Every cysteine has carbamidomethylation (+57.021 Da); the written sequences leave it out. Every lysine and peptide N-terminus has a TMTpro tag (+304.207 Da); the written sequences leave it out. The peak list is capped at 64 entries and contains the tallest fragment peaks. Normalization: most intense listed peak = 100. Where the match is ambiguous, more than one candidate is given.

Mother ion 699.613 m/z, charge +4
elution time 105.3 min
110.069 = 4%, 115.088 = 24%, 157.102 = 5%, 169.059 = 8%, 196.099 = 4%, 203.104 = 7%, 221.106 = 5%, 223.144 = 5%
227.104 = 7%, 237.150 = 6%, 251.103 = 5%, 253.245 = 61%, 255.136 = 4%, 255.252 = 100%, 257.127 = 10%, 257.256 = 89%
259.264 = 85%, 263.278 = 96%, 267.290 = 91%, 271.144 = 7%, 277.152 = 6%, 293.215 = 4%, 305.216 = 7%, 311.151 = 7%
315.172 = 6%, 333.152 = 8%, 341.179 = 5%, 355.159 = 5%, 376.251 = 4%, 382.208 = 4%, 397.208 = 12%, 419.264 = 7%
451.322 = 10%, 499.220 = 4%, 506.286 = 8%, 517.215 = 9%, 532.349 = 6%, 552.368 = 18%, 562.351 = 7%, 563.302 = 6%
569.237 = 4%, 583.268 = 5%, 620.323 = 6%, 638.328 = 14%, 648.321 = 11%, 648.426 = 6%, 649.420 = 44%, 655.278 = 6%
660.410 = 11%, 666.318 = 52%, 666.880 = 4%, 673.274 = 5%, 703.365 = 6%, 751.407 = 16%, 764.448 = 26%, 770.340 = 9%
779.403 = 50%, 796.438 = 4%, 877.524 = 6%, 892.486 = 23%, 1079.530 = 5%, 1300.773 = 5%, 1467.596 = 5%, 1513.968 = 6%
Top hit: NSCILPEGTNSSPQEIDPTK
Chance of being right: 0.99
PTMs: only the fixed ones; Elemental formula: C106[13C]14H197N27[15N]4O42S; Monoisotopic mass: 2794.4304 Da; Explained intensity: 27%; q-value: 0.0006; Protein's organism: Cricetulus griseus; Order not shown by the fragments: N1-S2, P6-E15
Fragment assignments: 305.216 -> intact tag, 355.159 -> PQE internal, 397.208 -> LPEG internal, 451.322 -> y1, 506.286 -> b2, 552.368 -> y2, 583.268 -> PQEID internal, 638.328 -> a3, 649.420 -> y3, 666.318 -> b3, 751.407 -> a4, 764.448 -> y4, 779.403 -> b4, 877.524 -> y5, 892.486 -> b5

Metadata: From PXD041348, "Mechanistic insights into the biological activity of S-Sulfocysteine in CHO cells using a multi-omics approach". The sample was sourced from Cricetulus griseus. Sample conditions: run type: fraction series; strain: CHO-K1 GS; material: cells; extract: tryptic peptides, high pH reversed-phase fraction; fraction: fraction 2. enzyme=trypsin. Mass spectrometer used: timsTOF Pro.